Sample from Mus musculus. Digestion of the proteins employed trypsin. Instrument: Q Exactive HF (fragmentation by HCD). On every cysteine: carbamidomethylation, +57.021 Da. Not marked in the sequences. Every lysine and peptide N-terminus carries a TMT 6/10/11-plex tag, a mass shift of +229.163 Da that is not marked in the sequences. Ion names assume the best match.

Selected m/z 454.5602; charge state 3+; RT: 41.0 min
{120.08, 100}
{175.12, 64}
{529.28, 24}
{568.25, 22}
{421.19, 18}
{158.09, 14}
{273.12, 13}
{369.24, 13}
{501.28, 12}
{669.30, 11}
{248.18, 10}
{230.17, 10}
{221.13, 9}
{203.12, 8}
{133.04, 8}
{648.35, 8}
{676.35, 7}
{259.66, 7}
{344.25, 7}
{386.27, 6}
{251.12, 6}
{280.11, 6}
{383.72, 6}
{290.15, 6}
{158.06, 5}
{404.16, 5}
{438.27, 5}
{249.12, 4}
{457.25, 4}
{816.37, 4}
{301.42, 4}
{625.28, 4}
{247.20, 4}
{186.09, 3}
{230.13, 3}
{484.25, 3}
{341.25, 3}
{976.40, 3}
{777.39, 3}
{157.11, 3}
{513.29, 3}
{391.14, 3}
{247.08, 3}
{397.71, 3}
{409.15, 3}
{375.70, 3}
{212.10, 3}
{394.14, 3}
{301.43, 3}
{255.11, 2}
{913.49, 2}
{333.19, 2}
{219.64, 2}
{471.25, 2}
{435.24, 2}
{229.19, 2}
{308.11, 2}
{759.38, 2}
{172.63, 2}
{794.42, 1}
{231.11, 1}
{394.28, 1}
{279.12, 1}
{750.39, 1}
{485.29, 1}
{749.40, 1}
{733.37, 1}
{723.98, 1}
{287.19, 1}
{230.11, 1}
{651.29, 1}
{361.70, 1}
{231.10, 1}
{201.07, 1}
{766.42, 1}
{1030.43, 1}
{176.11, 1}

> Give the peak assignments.
mz,ion
175.12,y1 +R
290.15,y2 +D
421.19,y3 +M
568.25,y4 +F
669.30,y5 +T
816.37,y6 +F
976.40,y7 +C
386.27,b1 +R
794.42,b4 +CFT
397.71,b4^2+
471.25,b5^2+ +F
157.11,y1-18
158.09,y1-17
273.12,y2-17
404.16,y3-17
651.29,y5-18
529.28,b2-17
676.35,b3-17
777.39,b4-17
766.42,a4
221.13,internal FT-28
231.11,internal FT-18
247.08,internal MD
249.12,internal FT
251.12,internal FM-28
279.12,internal FM
280.11,internal CF-28
308.11,internal CF
391.14,internal CFT-18
394.14,internal FMD
409.15,internal CFT
120.08,imm(F)
133.04,imm(C(cam))
230.17,tag ion

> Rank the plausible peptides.
1) RCFTFMDR (prob. 0.99)

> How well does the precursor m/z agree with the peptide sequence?
Calculation gives m/z 454.5600, hence an error of +0.3 ppm.

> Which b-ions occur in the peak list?
b1, b4 and b5.